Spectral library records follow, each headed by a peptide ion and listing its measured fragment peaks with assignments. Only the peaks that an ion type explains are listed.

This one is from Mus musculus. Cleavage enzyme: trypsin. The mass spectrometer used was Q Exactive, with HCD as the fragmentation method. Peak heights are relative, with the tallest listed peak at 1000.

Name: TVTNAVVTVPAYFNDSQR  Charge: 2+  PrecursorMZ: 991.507
<pre>
> m/z 173.129 intensiteit 52 <a2>
> m/z 201.124 intensiteit 61 <b2>
> m/z 216.098 intensiteit 49 <internal TN>
> m/z 285.156 intensiteit 46 <internal NAV>
> m/z 287.135 intensiteit 107 <internal TNA>
> m/z 386.204 intensiteit 98 <internal VTNA>
> m/z 390.210 intensiteit 107 <y3>
> m/z 398.204 intensiteit 26 <b4-H2O>
> m/z 469.241 intensiteit 169 <b5-H2O>
> m/z 470.228 intensiteit 64 <b5-NH3>
> m/z 487.252 intensiteit 172 <b5>
> m/z 568.310 intensiteit 167 <b6-H2O>
> m/z 586.321 intensiteit 104 <b6>
> m/z 667.378 intensiteit 60 <b7-H2O>
> m/z 685.391 intensiteit 37 <b7>
> m/z 766.348 intensiteit 30 <y6>
> m/z 768.427 intensiteit 86 <b8-H2O>
> m/z 867.494 intensiteit 30 <b9-H2O>
> m/z 1080.478 intensiteit 40 <y9-NH3>
> m/z 1097.502 intensiteit 1000 <y9>
> m/z 1196.572 intensiteit 140 <y10>
> m/z 1297.619 intensiteit 377 <y11>
> m/z 1396.688 intensiteit 385 <y12>
> m/z 1495.755 intensiteit 139 <y13>
> m/z 1566.797 intensiteit 28 <y14>
</pre>
Assignment confidence: very high, 99%